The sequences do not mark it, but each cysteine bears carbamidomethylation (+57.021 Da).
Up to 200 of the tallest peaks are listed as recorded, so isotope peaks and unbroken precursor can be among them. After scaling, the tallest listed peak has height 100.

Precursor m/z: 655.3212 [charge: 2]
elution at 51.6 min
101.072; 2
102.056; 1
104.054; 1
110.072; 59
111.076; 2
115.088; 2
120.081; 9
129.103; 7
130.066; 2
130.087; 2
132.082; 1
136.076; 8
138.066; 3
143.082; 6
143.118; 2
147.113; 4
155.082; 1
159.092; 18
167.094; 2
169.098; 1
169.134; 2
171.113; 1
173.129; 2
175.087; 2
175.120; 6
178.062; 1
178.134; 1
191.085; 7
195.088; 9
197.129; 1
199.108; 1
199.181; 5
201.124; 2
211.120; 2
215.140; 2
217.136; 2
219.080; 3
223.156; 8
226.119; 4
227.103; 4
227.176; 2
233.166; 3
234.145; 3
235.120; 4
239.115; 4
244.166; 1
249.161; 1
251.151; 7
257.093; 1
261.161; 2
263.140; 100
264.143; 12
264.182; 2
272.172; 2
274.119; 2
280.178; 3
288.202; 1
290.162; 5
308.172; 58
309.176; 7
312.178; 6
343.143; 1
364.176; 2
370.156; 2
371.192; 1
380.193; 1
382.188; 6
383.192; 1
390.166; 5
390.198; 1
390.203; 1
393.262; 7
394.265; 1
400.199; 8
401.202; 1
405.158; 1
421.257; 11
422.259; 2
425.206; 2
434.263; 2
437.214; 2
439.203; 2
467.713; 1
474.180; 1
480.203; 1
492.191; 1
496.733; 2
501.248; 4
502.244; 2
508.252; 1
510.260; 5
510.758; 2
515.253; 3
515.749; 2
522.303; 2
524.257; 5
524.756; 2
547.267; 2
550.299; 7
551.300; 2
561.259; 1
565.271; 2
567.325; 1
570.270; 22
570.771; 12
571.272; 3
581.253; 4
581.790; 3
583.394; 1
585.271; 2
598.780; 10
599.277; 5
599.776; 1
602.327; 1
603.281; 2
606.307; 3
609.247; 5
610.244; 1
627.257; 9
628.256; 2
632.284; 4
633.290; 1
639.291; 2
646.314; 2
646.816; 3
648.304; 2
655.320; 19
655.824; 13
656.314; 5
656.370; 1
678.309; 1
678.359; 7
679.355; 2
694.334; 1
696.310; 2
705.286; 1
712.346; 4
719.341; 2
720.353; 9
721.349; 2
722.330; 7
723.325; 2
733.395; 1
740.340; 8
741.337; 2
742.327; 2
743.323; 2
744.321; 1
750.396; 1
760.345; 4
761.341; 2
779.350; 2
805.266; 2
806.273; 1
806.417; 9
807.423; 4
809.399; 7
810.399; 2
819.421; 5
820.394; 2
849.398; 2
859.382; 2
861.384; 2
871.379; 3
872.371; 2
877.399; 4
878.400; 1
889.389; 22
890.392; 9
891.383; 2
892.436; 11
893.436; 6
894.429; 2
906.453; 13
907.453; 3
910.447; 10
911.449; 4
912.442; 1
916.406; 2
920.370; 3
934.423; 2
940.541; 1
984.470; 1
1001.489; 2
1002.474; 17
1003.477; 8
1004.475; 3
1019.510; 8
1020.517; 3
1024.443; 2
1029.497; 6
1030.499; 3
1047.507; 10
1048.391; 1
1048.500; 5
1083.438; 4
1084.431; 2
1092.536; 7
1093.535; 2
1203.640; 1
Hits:
  LGHIEQMTHPF [high, 99%]
Precursor mass error: -0.5 ppm; Bonds covered: 9 of 10; Order not shown by the fragments: P10-F11
Fragment assignments:
  101.072 imm Q
  102.056 imm E
  104.054 imm M
  110.072 imm H
  111.076 imm H M+1
  120.081 imm F
  143.118 a2
  167.094 int GH-CO
  171.113 b2
  195.088 int GH
  211.120 int TH-CO
  223.156 int HI-CO
  235.120 int HP
  239.115 int TH
  251.151 int HI
  263.140 y2
  264.143 y2 M+1
  280.178 a3
  290.162 b3-H2O
  308.172 b3
  309.176 b3 M+1
  370.156 int MTH
  371.192 int IEQ
  380.193 int HIE
  382.188 y3-H2O
  383.192 y3-H2O M+1
  393.262 a4
  394.265 a4 M+1
  400.199 y3
  401.202 y3 M+1
  421.257 b4
  422.259 b4 M+1
  437.214 int GHIE
  501.248 y4
  508.252 int HIEQ
  515.253 b9-H2O 2+
  522.303 a5
  524.257 b9 2+
  524.756 b9 2+ M+1
  550.299 b5
  551.300 b5 M+1
  561.259 y9-H2O 2+
  570.270 y9 2+
  570.771 y9 2+ M+1
  571.272 y9 2+ M+2
  598.780 y10 2+
  599.277 y10 2+ M+1
  599.776 y10 2+ M+2
  632.284 y5
  633.290 y5 M+1
  646.314 prec-H2O 2+
  646.816 prec-NH3 2+
  655.320 prec 2+
  655.824 prec 2+ M+1
  678.359 b6
  743.323 y6-NH3
  744.321 y6-NH3 M+1
  760.345 y6
  761.341 y6 M+1
  809.399 b7
  810.399 b7 M+1
  871.379 y7-H2O
  889.389 y7
  890.392 y7 M+1
  892.436 b8-H2O
  893.436 b8-H2O M+1
  910.447 b8
  911.449 b8 M+1
  984.470 y8-H2O
  1002.474 y8
  1003.477 y8 M+1
  1004.475 y8 M+2
  1019.510 a9
  1020.517 a9 M+1
  1029.497 b9-H2O
  1030.499 b9-H2O M+1
  1047.507 b9

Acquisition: Sampled organism(s): Homo sapiens. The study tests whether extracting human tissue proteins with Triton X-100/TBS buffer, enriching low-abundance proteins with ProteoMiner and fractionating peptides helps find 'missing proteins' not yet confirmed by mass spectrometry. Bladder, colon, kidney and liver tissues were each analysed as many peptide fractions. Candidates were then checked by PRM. Sample conditions: material: kidney tissue; method: LC-MS/MS, Q Exactive HF. The fragments were produced by HCD.